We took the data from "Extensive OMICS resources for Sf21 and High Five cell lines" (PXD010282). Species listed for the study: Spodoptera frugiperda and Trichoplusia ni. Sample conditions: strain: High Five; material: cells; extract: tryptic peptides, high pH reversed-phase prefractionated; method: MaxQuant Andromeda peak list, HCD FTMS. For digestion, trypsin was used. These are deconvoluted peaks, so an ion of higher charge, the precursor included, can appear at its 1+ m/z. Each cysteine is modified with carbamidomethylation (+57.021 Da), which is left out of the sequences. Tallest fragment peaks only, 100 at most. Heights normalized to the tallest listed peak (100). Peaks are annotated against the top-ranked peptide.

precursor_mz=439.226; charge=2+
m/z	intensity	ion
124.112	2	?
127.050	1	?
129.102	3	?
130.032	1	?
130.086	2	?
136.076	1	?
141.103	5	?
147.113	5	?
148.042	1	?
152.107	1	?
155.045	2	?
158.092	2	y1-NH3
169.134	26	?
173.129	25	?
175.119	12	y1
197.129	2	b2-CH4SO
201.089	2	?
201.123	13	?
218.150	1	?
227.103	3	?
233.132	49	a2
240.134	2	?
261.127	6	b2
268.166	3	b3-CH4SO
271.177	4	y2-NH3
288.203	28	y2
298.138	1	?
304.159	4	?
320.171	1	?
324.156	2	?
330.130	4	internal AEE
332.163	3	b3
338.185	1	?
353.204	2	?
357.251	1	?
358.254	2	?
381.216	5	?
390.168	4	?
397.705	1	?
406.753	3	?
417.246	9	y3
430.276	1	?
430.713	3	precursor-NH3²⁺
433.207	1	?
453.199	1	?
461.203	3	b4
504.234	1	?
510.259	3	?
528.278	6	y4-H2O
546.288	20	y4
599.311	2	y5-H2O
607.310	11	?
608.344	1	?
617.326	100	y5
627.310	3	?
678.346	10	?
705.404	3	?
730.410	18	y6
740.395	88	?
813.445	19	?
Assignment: M[Oxidation]IAEEIR
Match probability: 0.99
Modified residues: oxidation on M1 | Chemical formula: C36H64N10O13S | Calculated monoisotopic mass: 876.4375 Da | Bond coverage: 6 of 6 | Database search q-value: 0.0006 | Precursor neutral mass: 876.437 Da | Stretches of unproven order: none